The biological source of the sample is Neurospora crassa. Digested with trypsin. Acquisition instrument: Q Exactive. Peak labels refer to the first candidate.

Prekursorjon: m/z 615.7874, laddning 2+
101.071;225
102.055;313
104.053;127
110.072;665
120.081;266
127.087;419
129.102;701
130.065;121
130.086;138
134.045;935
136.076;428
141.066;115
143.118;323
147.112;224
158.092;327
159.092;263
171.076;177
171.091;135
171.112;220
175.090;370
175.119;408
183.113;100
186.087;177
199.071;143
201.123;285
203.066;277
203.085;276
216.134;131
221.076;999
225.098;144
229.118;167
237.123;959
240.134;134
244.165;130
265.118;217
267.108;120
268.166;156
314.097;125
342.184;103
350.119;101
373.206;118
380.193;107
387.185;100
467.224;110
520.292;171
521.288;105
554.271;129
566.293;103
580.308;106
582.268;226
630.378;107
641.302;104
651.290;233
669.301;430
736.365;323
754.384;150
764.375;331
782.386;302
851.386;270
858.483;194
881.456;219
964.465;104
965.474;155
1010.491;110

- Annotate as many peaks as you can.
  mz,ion
102.055,immonium E
104.053,immonium M
110.072,immonium H
134.045,y(1)
175.090,a(2)
203.066,y(2)-H2O
203.085,b(2)
221.076,y(2)
350.119,y(3)
380.193,LEH internal
467.224,LEHS internal
554.271,a(5)
582.268,b(5)
641.302,a(6)
651.290,b(6)-H2O
669.301,b(6)
764.375,b(7)-H2O
782.386,b(7)
881.456,b(8)
1010.491,b(9)

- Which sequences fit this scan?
  AMLEHSLVESD [0.99]